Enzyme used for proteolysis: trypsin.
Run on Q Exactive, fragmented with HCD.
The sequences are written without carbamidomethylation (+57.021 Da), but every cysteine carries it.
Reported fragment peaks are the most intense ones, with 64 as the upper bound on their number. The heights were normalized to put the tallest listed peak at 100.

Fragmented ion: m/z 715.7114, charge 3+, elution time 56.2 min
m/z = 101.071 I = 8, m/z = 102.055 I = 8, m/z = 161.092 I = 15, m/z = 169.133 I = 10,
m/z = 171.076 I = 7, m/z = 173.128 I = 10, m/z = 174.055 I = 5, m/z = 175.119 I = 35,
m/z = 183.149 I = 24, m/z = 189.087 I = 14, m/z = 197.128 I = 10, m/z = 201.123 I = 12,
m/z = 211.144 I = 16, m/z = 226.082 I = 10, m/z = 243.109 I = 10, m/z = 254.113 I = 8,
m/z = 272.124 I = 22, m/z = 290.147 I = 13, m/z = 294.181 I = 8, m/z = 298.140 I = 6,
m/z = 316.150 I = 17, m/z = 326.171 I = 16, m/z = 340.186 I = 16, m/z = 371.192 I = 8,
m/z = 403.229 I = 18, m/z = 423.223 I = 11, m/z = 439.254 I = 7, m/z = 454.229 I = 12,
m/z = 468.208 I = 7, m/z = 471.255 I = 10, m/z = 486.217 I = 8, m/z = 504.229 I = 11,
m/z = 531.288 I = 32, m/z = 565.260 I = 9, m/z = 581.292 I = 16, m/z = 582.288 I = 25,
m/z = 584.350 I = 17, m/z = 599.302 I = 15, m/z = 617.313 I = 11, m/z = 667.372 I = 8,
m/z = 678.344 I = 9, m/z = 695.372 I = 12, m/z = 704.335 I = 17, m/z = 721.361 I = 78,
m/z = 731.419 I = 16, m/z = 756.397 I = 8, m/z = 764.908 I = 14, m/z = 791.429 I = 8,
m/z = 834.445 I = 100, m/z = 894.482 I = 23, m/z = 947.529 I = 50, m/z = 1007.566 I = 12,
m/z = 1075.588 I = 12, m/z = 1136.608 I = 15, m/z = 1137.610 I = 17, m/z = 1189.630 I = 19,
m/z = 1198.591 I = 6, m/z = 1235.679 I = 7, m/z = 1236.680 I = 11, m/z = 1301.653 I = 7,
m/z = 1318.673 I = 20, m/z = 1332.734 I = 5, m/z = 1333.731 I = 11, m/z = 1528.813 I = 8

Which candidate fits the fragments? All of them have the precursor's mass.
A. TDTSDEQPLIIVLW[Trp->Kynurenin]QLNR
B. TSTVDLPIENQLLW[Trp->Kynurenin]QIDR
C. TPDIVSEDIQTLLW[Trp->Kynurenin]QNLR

Which one? B, TSTVDLPIENQLLW[Trp->Kynurenin]QIDR. Counting the matched b and y ions gives 1 for A, 16 for B and 1 for C.

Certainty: 0.90
What each peak is:
101.071  Q immonium
102.055  E immonium
161.092  a_2
171.076  b_2-H2O
173.128  TV-CO internal
175.119  y_1
183.149  LP-CO internal
189.087  b_2
201.123  TV internal
211.144  LP internal
243.109  NQ internal
272.124  b_3-H2O
290.147  y_2
298.140  TVD-H2O internal
316.150  TVD internal
326.171  DLP internal
340.186  PIE internal
371.192  b_4-H2O
403.229  y_3
439.254  DLPI internal
454.229  PIEN internal
486.217  b_5-H2O
504.229  b_5
531.288  y_4
582.288  PIENQ internal
599.302  b_6-H2O
617.313  b_6
695.372  PIENQL internal
704.335  y_5-NH3
721.361  y_5
756.397  y_12-NH3²⁺
764.908  y_12²⁺
834.445  y_6
947.529  y_7
1075.588  y_8
1189.630  y_9
1198.591  b_11
1301.653  y_10-NH3
1318.673  y_10
1528.813  y_12